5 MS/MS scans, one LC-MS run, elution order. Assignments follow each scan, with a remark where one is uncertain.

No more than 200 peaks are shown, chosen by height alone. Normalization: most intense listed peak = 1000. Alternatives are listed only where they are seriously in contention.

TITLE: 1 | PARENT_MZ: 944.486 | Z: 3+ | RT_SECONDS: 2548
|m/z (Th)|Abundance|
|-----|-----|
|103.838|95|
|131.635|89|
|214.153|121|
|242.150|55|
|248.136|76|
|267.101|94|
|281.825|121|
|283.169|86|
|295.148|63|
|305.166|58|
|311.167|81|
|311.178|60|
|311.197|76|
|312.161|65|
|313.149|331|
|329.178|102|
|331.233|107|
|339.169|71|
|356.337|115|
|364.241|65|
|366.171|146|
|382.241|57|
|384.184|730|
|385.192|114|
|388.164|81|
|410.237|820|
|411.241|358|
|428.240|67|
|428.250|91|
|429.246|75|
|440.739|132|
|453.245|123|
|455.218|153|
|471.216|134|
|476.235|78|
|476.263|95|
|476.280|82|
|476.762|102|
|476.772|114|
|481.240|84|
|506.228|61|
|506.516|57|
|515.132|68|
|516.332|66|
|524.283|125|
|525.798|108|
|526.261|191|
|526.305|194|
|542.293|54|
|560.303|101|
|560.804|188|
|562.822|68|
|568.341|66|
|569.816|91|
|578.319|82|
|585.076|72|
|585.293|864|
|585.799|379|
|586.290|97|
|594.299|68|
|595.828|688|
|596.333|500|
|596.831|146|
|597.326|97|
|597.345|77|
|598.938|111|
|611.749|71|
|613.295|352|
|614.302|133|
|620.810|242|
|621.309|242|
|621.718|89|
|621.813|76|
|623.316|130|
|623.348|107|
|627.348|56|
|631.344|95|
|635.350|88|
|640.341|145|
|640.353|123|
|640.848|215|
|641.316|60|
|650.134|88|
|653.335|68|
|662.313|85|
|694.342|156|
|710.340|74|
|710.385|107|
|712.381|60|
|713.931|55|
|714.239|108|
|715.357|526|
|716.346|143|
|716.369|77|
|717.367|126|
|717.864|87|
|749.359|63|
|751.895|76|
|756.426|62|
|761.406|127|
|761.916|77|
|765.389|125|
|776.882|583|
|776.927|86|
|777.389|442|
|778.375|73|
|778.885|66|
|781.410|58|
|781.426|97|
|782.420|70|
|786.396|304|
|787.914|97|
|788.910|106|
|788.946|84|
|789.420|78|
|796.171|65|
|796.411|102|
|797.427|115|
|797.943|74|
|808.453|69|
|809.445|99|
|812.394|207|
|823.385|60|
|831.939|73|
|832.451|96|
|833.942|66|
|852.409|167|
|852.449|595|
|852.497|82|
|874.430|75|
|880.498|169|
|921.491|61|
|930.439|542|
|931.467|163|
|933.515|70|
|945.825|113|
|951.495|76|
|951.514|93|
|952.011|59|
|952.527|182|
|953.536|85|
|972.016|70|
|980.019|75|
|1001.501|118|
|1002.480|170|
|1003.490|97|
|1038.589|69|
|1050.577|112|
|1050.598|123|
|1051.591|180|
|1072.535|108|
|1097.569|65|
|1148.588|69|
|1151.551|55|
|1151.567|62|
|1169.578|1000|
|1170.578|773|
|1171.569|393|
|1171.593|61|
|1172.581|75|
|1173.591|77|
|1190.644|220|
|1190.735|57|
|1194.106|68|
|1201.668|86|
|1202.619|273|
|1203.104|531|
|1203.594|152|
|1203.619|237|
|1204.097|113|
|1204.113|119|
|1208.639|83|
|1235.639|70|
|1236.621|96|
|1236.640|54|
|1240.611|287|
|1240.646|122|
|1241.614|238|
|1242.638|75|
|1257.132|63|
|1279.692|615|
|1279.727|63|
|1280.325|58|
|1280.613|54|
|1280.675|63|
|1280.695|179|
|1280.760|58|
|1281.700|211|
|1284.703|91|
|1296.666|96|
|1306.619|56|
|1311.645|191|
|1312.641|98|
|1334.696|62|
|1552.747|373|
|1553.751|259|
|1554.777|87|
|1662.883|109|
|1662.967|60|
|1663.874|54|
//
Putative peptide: [Carbamidomethyl]-LASVPAGGAVAVSAAPGSAAPAAGSAPAAAEEK (prob. 0.30); alternatively something else (prob. 0.70)
Marked peaks: 1169.578: y13 | 585.293: y13++ | 410.237: b4-H2O | 1170.578: y13 13C | 384.184: int PGSAA | 1279.692: b15 | 776.882: y18++ | 930.439: y10 | 715.357: y7 | 777.389: y18++ 13C | 585.799: y13++ 13C | 1552.747: y18 | 411.241: b4-H2O 13C | 313.149: int APGS | 786.396: y8 | 1240.611: y14 | 1202.619: y29++ | 1553.751: y18 13C | 620.810: y14++ | 621.309: y14++ 13C | 1241.614: y14 13C | 1190.644: b14-H2O | 812.394: y19++ | 1311.645: y15 | 880.498: b10 | 453.245: int PAGGAV | 1050.598: b12 | 214.153: a2 | 1001.501: y11 | 1662.883: b20 | 1072.535: y12 | 710.385: b8 | 329.178: b3 | 1312.641: y15 13C | 781.426: b9 | 951.514: b11 | 428.250: b4 | 635.350: b7-H2O | 481.240: int PGSAAP | 1208.639: b14 | 578.319: b6-H2O | 852.497: a10 | 311.167: b3-H2O | 388.164: y3-NH3 | 476.235: y4 | 621.813: y14++ 13C2 | 933.515: b11-H2O | 1194.106: y29-NH3++ | 1151.567: y13-H2O | 242.150: b2 | 1663.874: b20 13C

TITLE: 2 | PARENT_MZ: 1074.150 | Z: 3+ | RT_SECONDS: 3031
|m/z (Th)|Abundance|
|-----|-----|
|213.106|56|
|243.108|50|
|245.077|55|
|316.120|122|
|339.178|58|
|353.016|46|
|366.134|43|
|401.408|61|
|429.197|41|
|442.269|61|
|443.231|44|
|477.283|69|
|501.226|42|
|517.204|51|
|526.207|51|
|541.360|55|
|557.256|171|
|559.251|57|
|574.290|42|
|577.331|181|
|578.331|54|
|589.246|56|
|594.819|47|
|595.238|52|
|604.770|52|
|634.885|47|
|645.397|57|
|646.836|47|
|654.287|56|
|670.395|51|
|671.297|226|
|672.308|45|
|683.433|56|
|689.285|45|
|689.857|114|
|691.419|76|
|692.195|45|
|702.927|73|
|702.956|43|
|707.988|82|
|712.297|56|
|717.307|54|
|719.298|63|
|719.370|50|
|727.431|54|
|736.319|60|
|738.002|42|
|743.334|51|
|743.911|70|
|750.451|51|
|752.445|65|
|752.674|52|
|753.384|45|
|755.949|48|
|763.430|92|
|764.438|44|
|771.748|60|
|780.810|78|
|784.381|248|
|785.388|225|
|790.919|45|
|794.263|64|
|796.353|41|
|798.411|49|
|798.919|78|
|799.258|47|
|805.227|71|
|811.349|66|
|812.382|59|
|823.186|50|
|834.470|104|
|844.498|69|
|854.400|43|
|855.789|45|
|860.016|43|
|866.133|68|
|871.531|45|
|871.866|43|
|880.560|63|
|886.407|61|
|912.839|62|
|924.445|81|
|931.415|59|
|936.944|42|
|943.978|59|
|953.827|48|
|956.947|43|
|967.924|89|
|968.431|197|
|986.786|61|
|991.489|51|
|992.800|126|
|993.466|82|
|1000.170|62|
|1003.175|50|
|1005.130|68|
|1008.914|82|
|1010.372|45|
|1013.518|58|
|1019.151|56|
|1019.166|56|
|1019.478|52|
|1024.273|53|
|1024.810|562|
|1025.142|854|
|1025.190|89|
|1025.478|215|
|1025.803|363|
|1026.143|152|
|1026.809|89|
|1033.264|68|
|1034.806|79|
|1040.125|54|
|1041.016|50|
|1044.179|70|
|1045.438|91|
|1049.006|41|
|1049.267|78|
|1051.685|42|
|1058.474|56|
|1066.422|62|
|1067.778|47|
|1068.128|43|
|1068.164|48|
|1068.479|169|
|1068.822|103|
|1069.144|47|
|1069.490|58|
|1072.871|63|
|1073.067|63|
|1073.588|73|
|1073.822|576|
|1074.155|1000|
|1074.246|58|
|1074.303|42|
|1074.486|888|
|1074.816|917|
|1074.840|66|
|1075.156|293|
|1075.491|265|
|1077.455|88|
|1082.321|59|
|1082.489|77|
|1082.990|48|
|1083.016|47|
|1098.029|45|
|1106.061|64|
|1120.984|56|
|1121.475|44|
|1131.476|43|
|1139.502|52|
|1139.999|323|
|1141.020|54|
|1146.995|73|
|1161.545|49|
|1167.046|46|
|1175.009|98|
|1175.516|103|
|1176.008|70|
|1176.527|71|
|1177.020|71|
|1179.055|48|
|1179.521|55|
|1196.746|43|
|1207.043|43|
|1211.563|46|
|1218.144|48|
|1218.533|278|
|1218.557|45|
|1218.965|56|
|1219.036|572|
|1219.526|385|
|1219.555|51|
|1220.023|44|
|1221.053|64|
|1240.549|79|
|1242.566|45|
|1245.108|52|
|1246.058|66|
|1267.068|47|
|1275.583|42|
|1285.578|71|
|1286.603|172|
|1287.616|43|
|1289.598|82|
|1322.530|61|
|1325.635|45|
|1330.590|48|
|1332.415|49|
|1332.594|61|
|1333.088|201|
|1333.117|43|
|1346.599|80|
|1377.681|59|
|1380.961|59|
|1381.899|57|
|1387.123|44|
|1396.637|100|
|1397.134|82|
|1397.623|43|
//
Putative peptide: DEALQNISADDLPDSASQAAHPQ[Deamidated]DSAFSYR (prob. 0.70); alternatively DEALQNISADDLPDSASQ[Deamidated]AAHPQDSAFSYR (prob. 0.05); alternatively something else (prob. 0.25)
Marked peaks for the first candidate: 1074.155: precursor+++ | 1074.816: precursor+++ 13C2 | 1074.486: precursor+++ 13C | 1219.036: y23++ | 1139.999: y21++ | 1075.156: precursor+++ 13C3 | 784.381: b7 | 671.297: b6 | 785.388: b7 13C | 968.431: y18++ | 557.256: b5 | 1068.479: precursor-NH3+++ | 316.120: b3 | 1068.822: precursor-NH3+++ 13C | 1396.637: y26++ | 1397.134: y26++ 13C | 924.445: b9-H2O | 1082.489: y20++ | 1285.578: b12 | 1246.058: b24++ | 1332.594: y25++ | 245.077: b2 | 1179.521: b23-H2O++ | 604.770: y10++ | 1068.164: precursor-H2O+++ | 1082.990: y20++ 13C | 1267.068: y24-NH3++ | 1131.476: y21-NH3++ | 854.400: b8-NH3 | 1397.623: y26++ 13C2 | 1275.583: y24++ | 429.197: b4

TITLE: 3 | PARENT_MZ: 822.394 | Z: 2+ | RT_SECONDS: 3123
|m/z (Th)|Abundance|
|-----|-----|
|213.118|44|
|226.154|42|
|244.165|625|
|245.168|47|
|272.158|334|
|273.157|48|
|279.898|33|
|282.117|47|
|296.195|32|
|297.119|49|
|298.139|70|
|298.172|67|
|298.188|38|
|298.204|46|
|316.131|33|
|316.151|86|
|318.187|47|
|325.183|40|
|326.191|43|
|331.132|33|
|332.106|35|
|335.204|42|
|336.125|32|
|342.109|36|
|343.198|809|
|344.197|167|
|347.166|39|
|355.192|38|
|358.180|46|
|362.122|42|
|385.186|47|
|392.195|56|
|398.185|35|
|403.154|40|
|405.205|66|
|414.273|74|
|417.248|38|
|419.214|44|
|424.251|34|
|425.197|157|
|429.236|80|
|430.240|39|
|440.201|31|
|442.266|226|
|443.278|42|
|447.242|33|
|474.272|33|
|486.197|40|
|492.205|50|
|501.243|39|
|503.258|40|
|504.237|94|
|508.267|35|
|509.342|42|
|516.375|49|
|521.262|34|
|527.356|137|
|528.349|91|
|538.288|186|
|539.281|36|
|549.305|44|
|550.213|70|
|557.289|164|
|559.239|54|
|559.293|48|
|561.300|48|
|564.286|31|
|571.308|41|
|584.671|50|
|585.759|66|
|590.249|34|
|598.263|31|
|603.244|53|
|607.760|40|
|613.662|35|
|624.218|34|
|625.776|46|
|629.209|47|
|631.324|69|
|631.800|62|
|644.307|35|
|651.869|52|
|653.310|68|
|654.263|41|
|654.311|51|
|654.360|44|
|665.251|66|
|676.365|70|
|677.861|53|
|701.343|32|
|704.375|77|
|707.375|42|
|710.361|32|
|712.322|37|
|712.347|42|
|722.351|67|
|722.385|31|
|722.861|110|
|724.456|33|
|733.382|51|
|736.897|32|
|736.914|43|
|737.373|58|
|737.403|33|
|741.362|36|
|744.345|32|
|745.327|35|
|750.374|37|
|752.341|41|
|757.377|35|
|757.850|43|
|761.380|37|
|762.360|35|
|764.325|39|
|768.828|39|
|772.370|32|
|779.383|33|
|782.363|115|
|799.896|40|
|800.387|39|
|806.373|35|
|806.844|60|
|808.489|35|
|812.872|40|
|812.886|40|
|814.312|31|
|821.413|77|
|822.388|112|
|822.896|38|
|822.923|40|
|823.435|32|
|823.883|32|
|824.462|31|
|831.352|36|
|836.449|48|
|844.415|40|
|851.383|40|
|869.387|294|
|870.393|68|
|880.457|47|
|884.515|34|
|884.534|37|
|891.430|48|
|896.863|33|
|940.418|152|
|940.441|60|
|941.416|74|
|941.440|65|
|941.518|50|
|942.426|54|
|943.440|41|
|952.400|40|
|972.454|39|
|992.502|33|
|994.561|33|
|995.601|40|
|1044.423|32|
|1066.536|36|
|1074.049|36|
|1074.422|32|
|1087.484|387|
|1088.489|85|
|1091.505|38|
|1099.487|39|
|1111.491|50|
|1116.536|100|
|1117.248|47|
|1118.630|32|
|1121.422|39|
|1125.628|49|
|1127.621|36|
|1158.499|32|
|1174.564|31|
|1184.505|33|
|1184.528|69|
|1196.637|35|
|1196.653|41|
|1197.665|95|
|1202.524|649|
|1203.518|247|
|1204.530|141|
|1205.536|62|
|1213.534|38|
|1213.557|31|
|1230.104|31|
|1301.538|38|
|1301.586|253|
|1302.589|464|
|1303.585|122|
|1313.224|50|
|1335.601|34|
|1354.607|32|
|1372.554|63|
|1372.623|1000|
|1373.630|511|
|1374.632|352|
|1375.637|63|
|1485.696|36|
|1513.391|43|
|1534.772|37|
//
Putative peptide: [Carbamidomethyl]-TIAVDFASEDIYDK (prob. 0.65); alternatively something else (prob. 0.35)
Marked peaks: 1372.623: y12 | 343.198: b3 | 1202.524: y10 | 244.165: a2 | 1373.630: y12 13C | 1087.484: y9 | 1374.632: y12 13C2 | 272.158: b2 | 869.387: y7 | 1301.586: y11 | 1203.518: y10 13C | 442.266: b4 | 538.288: y4 | 344.197: b3 13C | 557.289: b5 | 425.197: y3 | 940.418: y8 | 1204.530: y10 13C2 | 782.363: y6 | 822.388: precursor++ | 1088.489: y9 13C | 704.375: b6 | 414.273: a4 | 941.416: y8 13C | 676.365: a6 | 1184.528: y10-H2O | 870.393: y7 13C | 653.310: y5 | 1375.637: y12 13C3 | 1205.536: y10 13C3 | 942.426: y8 13C2 | 654.311: y5 13C | 245.168: a2 13C | 844.415: b8-H2O | 325.183: b3-H2O | 851.383: y7-H2O | 822.896: precursor++ 13C | 539.281: b5-H2O | 1485.696: y13 | 757.377: b7-H2O | 332.106: int SED | 424.251: b4-H2O | 521.262: y4-NH3 | 1354.607: y12-H2O

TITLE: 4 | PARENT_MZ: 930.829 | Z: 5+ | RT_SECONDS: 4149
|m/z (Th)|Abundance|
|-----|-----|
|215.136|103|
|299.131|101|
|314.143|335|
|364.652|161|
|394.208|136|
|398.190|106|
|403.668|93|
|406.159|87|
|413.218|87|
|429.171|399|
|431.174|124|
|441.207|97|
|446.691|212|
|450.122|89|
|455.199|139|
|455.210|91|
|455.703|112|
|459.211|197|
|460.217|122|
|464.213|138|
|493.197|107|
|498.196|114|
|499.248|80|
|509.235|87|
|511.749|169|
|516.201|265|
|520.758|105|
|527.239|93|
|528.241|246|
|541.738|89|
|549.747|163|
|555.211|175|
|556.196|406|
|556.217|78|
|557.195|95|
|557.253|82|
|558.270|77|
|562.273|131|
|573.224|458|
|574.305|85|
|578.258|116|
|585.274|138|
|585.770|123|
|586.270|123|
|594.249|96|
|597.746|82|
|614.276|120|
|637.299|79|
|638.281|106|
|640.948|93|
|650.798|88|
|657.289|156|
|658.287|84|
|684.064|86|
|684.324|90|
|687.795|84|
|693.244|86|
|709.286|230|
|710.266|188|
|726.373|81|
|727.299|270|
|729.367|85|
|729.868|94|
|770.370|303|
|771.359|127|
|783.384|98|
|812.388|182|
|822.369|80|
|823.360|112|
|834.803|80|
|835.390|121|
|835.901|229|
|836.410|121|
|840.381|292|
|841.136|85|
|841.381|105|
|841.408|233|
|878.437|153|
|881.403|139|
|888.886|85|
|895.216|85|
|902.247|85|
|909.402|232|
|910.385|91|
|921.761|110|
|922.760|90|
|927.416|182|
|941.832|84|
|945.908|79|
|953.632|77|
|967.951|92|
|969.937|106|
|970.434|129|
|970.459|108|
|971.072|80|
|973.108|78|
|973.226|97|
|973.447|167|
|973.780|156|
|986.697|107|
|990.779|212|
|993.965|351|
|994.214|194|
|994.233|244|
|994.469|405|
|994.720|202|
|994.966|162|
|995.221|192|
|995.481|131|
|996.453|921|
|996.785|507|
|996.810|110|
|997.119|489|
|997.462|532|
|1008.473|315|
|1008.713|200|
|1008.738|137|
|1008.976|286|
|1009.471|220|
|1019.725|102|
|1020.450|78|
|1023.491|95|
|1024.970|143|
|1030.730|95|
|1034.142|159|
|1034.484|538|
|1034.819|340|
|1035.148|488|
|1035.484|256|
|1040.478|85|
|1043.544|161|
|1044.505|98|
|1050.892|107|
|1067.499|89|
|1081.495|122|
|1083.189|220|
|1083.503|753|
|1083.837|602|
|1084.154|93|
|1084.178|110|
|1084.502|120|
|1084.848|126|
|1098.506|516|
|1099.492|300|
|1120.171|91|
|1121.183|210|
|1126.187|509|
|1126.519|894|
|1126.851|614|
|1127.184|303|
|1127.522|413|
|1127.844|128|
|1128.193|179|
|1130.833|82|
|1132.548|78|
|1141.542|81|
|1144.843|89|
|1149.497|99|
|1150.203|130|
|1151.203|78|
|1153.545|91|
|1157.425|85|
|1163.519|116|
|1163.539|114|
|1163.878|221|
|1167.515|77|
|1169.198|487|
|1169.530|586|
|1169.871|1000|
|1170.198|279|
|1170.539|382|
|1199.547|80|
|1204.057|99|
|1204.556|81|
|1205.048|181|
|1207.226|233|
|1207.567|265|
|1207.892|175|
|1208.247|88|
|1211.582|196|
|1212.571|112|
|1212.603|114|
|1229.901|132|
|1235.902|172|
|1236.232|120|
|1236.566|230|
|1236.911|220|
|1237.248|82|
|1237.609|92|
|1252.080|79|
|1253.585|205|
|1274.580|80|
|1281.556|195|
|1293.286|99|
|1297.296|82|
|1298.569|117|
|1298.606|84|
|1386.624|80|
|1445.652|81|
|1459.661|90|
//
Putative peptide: not identified

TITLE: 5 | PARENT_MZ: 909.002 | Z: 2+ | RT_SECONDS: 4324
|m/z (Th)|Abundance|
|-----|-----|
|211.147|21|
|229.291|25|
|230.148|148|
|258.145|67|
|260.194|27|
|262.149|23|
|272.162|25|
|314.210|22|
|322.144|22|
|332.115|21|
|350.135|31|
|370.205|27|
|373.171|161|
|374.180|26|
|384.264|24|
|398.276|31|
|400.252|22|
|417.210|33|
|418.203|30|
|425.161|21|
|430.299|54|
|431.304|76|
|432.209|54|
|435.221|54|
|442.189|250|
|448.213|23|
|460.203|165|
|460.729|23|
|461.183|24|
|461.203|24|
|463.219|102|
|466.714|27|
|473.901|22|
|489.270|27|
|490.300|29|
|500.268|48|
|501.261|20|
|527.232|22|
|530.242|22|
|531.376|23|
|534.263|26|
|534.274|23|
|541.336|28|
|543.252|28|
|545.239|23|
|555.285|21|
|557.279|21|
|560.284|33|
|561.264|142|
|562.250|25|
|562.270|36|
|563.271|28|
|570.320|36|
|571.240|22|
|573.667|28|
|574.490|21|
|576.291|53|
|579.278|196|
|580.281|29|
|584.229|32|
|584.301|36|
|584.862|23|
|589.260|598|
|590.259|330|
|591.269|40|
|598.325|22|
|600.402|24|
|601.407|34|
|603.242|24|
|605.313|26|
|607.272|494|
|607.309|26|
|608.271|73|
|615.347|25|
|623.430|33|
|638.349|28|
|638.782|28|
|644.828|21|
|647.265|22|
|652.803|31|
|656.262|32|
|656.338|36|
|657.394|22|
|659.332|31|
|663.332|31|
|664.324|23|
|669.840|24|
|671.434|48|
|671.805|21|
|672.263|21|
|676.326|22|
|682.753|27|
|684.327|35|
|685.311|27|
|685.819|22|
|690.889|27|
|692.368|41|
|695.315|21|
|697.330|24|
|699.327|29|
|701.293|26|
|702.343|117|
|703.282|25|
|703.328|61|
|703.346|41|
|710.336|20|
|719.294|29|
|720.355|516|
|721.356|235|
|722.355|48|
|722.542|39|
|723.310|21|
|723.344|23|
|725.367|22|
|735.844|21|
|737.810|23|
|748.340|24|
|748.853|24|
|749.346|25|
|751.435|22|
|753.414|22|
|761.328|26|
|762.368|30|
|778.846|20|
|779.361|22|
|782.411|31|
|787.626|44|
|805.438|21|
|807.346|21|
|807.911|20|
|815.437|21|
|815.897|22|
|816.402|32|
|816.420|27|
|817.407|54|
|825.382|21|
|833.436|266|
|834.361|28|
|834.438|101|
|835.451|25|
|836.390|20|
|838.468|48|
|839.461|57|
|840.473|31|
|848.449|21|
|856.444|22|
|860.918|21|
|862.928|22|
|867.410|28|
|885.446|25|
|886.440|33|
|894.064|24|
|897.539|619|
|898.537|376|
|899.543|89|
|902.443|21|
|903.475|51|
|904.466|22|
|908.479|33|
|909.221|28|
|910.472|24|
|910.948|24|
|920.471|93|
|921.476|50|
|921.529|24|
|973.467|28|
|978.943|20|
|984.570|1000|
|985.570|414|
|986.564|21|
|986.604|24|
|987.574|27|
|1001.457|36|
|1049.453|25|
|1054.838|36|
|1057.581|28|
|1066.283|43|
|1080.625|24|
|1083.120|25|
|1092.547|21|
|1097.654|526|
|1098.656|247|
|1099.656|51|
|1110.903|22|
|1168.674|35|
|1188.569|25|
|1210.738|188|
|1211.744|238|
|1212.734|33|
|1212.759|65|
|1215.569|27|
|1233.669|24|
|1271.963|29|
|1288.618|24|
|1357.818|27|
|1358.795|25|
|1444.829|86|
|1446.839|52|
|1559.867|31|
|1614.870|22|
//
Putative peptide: [Carbamidomethyl]-SLDSFLLSPEAAVGLLK (prob. 0.75); alternatively something else (prob. 0.25)
Marked peaks: 984.570: y10 | 897.539: y9 | 589.260: b5-H2O | 1097.654: y11 | 720.355: b6 | 607.272: b5 | 985.570: y10 13C | 898.537: y9 13C | 590.259: b5-H2O 13C | 833.436: b7 | 442.189: b4-H2O | 1098.656: y11 13C | 1211.744: y12 13C | 721.356: b6 13C | 579.278: a5 | 1210.738: y12 | 460.203: b4 | 373.171: b3 | 230.148: a2 | 702.343: b6-H2O | 463.219: int LDSF | 834.438: b7 13C | 920.471: b8 | 899.543: y9 13C2 | 1444.829: y14 | 608.271: b5 13C | 258.145: b2 | 430.299: y4 | 432.209: a4 | 1099.656: y11 13C2 | 921.476: b8 13C | 722.355: b6 13C2 | 703.346: b6-H2O 13C | 1559.867: y15 | 350.135: int DSF | 580.281: a5 13C | 1357.818: y13 | 260.194: y2 | 461.203: b4 13C | 1080.625: y11-NH3 | 600.402: y6 | 314.210: int LLS

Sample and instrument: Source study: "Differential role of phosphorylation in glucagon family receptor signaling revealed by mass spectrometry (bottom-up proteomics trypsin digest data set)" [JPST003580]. Species of origin: Homo sapiens. Experimental condition: strain: FreeStyle 293-F; material: cells; treatment: glucagon (1-29); dose: 1 µM; time: 10 min. Digestion of the proteins employed trypsin.